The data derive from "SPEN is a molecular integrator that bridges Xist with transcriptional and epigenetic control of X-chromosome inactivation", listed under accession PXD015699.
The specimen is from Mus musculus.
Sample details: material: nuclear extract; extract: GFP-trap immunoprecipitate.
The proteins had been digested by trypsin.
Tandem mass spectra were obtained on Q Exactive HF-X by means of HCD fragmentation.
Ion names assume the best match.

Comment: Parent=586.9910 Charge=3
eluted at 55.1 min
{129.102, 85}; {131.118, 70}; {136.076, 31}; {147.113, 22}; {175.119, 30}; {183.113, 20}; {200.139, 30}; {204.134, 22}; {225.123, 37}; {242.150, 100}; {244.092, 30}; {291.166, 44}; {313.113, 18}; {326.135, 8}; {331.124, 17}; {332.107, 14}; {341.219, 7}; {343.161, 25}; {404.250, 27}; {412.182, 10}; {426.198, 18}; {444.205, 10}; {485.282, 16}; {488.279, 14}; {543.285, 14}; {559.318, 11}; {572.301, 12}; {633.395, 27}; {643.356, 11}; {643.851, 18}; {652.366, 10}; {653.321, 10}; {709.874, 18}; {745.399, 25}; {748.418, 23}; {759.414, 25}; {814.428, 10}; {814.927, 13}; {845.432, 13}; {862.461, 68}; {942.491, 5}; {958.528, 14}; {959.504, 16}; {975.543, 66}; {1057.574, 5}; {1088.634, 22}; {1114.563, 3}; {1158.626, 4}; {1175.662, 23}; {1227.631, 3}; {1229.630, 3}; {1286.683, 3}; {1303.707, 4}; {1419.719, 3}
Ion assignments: y1-H2O = 129.102 | y1 = 147.113 | y2 = 204.134 | b2-NH3 = 225.123 | b2 = 242.150 | int. DQ = 244.092 | y3 = 291.166 | int. DQS-H2O = 313.113 | int. DQS = 331.124 | b3 = 341.219 | int. QVD = 343.161 | y4 = 404.250 | y9++ = 488.279 | y6 = 633.395 | y12-H2O++ = 643.356 | y12-NH3++ = 643.851 | y12++ = 652.366 | b6-H2O = 653.321 | y13++ = 709.874 | y7 = 748.418 | y14++ = 759.414 | y15-H2O++ = 814.428 | y15-NH3++ = 814.927 | y8-NH3 = 845.432 | y8 = 862.461 | y9-NH3 = 958.528 | y9 = 975.543 | y10 = 1088.634 | y11-NH3 = 1158.626 | y11 = 1175.662 | b11 = 1227.631 | y12-NH3 = 1286.683 | y12 = 1303.707
Interpretation: IQVDQSLLNDTKLSGK (0.99)
PTMs: none
Formula: C75H131N21O27
Precursor error: -0.7 ppm
Cleavages seen: 14 of 15
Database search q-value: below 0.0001
Species: Mus musculus